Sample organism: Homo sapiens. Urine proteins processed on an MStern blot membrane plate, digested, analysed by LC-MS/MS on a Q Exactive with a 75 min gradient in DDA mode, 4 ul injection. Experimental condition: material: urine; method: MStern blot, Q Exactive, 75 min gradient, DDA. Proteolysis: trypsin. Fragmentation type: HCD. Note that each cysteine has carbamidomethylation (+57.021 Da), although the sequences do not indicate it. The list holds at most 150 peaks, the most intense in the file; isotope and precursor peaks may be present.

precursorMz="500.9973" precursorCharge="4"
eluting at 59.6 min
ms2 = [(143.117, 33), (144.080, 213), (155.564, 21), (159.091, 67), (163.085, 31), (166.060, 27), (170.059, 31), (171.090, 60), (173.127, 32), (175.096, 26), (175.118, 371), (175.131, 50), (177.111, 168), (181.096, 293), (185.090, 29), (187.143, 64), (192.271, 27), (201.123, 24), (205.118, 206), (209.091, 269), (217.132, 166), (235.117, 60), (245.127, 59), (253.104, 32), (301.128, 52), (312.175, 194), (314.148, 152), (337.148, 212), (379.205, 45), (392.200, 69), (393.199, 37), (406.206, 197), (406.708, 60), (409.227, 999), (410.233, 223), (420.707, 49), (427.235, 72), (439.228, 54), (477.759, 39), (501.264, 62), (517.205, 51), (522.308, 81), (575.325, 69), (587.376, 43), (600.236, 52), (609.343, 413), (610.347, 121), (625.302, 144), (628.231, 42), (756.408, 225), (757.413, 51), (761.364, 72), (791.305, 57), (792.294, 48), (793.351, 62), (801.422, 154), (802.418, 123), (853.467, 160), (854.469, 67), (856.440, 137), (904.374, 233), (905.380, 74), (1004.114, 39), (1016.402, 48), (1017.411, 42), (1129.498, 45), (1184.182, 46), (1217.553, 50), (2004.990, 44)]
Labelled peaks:
175.12: y1
312.18: y2
409.23: y3
205.12: y3++
522.31: y4
609.34: y5
756.41: y6
853.47: y7
427.24: y7++
392.20: y3-NH3
209.09: b2-H2O
337.15: b3-H2O
1016.40: b8-H2O
173.13: internal SL-CO
201.12: internal SL
217.13: internal PF-CO
235.12: internal PH
245.13: internal PF
301.13: internal YH
410.23: y3 isotope
610.35: y5 isotope
757.41: y6 isotope
854.47: y7 isotope
1017.41: b8-H2O isotope
Peptide matches:
#1 EPQDTYHYLPFSLPHR selected as M+1, 90%
Mods: none
Matched intensity: 55%
Cleavages seen: 7 of 15
From protein: Clusterin (CLU, P10909)
Location: 199-214
Protein's organism: Homo sapiens
Measured neutral mass: 1999.960 Da (M+1 peak)